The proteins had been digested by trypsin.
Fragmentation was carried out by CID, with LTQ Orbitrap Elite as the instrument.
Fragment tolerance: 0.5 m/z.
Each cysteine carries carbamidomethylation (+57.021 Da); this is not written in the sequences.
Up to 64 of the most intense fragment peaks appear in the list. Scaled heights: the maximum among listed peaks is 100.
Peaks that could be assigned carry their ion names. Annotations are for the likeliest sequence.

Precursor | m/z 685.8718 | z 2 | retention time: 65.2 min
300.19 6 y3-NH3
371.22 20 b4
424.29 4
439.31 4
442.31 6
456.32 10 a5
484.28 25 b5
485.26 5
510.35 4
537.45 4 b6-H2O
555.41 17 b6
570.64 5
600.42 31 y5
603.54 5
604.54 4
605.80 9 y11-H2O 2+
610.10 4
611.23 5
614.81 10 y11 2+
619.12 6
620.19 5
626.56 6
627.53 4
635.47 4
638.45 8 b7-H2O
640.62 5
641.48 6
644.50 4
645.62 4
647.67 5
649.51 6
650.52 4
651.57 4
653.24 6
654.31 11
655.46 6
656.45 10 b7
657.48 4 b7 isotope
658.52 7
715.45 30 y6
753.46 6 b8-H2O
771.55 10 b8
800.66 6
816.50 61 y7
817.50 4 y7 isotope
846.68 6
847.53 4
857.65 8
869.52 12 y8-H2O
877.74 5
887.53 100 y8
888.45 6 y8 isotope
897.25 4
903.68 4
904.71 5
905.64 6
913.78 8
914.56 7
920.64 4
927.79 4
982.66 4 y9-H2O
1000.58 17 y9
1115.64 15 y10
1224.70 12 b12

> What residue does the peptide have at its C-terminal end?
It is lysine (K).

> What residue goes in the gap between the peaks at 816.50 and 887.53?
The spacing of 71.03 matches alanine (A), whose residue mass is 71.04.

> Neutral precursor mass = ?
The expression (m/z − 1.00728) × 2 evaluates to 1369.729 Da.

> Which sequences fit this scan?
AALDIATDPWGIK 0.99